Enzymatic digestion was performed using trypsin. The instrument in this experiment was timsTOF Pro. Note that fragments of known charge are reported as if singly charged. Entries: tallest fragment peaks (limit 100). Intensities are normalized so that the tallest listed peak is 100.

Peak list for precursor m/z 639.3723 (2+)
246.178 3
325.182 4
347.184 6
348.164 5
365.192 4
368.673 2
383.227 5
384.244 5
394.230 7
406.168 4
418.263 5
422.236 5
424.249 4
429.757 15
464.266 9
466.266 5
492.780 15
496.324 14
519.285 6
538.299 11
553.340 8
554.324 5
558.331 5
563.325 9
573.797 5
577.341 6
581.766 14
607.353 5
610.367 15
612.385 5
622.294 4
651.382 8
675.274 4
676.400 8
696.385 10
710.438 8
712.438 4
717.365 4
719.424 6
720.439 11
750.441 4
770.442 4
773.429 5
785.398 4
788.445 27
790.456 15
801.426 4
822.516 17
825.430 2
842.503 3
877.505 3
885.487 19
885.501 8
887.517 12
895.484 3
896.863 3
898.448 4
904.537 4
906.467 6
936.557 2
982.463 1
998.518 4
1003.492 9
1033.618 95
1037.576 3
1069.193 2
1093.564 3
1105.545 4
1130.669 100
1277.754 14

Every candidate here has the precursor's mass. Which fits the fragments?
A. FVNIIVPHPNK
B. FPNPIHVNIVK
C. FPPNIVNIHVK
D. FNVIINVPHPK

Pick C, FPPNIVNIHVK. How many b and y ions does each candidate match? 1 for A, 4 for B, 7 for C and 2 for D.

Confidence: 0.99
Explained peaks:
y2	246.178
int(NIH)	365.192
int(PPNI)	422.236
y4	496.324
int(PNIVN)	538.299
y5	610.367
int(PNIVNI)	651.382
y7	822.516
b8-H2O	877.505
y8	936.557
y9	1033.618
y10	1130.669